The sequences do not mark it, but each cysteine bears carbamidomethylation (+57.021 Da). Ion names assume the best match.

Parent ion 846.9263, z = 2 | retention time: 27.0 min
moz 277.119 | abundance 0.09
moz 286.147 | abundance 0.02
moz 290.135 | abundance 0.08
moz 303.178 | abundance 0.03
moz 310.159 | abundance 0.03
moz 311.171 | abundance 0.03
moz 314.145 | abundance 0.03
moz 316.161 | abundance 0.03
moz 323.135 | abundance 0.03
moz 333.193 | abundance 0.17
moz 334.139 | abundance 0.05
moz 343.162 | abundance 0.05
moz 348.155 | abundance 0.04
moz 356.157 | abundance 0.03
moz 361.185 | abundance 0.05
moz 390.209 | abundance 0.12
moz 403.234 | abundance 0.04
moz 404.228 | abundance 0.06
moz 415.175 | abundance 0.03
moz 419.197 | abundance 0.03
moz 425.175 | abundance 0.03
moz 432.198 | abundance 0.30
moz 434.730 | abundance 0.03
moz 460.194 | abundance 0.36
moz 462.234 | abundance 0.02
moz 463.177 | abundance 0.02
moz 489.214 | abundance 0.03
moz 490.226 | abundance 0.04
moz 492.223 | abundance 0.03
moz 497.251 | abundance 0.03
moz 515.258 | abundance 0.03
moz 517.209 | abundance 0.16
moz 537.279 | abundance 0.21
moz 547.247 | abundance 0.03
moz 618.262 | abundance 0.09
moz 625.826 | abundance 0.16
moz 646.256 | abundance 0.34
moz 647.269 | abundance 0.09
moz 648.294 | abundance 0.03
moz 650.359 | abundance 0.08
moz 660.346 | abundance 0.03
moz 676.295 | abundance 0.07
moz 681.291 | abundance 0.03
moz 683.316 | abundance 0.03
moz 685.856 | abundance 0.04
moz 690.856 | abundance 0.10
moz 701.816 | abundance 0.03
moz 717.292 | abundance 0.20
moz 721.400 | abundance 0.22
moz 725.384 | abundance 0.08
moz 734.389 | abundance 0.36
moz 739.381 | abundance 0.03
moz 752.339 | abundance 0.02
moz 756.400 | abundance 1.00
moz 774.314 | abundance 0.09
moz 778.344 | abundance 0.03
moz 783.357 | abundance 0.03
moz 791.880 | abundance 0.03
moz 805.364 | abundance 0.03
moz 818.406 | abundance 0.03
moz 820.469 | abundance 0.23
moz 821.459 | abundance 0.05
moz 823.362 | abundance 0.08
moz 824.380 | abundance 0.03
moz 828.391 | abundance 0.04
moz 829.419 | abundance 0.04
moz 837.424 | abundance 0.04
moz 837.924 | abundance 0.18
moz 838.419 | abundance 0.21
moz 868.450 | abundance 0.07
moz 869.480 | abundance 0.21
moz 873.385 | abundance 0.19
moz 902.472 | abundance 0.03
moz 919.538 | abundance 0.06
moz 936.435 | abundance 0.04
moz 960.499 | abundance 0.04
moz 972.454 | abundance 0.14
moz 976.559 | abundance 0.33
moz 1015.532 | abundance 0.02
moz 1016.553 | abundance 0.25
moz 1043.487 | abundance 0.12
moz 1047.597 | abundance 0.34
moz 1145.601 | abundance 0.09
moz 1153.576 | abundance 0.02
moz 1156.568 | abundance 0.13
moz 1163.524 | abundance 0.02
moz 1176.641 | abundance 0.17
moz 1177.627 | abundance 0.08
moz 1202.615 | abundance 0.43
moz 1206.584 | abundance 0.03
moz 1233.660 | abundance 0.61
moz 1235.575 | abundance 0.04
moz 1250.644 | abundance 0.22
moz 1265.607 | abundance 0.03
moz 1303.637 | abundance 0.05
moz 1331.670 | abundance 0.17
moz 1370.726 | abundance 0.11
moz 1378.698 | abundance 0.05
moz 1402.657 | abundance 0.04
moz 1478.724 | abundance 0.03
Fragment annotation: 303.178 (y2 +QR), 390.209 (y3 +S), 537.279 (y4 +F), 650.359 (y5 +I), 721.400 (y6 +A), 820.469 (y7 +V), 919.538 (y8 +V), 976.559 (y9 +G), 1047.597 (y10 +A), 1176.641 (y11 +E), 1233.660 (y12 +G), 1370.726 (y13 +H), 685.856 (y13^2+), 734.389 (y14^2+ +P), 323.135 (b3 +(-17.03)-QNP), 460.194 (b4 +H), 517.209 (b5 +G), 646.256 (b6 +E), 717.292 (b7 +A), 774.314 (b8 +G), 873.385 (b9 +V), 972.454 (b10 +V), 1043.487 (b11 +A), 1156.568 (b12 +I), 1303.637 (b13 +F), 286.147 (y2-NH3), 725.384 (y14-H2O^2+), 432.198 (a4), 618.262 (a6), 837.924 (p-H2O^2+), 838.419 (p-NH3^2+), 492.223 (int. PHGEA)
What it could be:
  (-17.03)-QNPHGEAGVVAIFSQR (prob. 99%)
Mods: cyclisation to pyroglutamate on the N-terminus
Elemental formula: C74H113N23O23
Cleavages seen: 13 of 15
Neutral mass: 1691.838 Da
Order taken from the database: Q1-N2, Q15-R16

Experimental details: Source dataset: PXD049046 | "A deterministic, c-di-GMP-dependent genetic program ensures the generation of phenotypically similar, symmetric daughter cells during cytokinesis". The material is from Myxococcus xanthus. The sample: material: cells; treatment: biotin 100 µM and cephalexin 35 µg/ml; time: 4 h; medium: 1% CTT liquid medium; extract: streptavidin enrichment of biotinylated proteins, on-bead tryptic digest. Digestion enzyme: trypsin. MS/MS on Orbitrap Exploris 480, fragmentation by HCD.